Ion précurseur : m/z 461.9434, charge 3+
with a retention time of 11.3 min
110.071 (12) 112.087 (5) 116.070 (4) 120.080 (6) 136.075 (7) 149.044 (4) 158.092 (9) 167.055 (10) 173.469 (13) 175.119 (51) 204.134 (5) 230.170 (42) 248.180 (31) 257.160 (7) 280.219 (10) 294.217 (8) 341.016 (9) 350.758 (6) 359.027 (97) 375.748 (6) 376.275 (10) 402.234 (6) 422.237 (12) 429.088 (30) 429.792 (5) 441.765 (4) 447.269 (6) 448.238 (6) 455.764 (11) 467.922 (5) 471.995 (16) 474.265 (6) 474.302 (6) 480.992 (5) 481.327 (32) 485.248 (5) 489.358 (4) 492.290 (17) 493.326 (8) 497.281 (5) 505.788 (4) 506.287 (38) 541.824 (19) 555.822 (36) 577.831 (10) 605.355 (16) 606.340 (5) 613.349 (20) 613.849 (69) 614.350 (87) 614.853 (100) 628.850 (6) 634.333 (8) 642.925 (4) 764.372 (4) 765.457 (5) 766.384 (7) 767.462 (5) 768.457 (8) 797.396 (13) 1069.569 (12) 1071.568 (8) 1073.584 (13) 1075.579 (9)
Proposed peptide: (tmt)-K(tmt)YC(cam)TVVR
Conf.: near certain, 99%
Modified residues: a TMT 6/10/11-plex tag on the N-terminus, a TMT 6/10/11-plex tag on K1 and carbamidomethylation on C3; Formula: C56[13C]8H108N14[15N]2O15S; Precursor mass error: -1.9 ppm; Intensity explained: 26%; Backbone bonds with an ion: 6 of 6; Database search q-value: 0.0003; Protein's organism: Chaetomium thermophilum; Neutral mass: 1382.808 Da
Marked peaks: {"175.119": "y1", "474.302": "y4", "634.333": "y5", "797.396": "y6", "294.217": "b1^2", "375.748": "b2^2", "455.764": "b3^2", "506.287": "b4^2", "555.822": "b5^2", "605.355": "b6^2", "158.092": "y1-NH3", "257.160": "y2-NH3", "497.281": "b4-H2O^2", "112.087": "immonium R-NH3", "136.075": "immonium Y", "230.170": "tag ion"}

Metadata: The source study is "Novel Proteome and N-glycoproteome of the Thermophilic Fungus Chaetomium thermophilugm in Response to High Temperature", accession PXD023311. Taxon: Thermochaetoides thermophila. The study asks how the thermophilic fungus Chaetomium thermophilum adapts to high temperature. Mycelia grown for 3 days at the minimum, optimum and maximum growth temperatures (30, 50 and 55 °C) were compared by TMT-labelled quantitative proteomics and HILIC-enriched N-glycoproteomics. Proteins were cut into peptides with trypsin. The instrument in this experiment was Q Exactive Plus; ions were fragmented by HCD.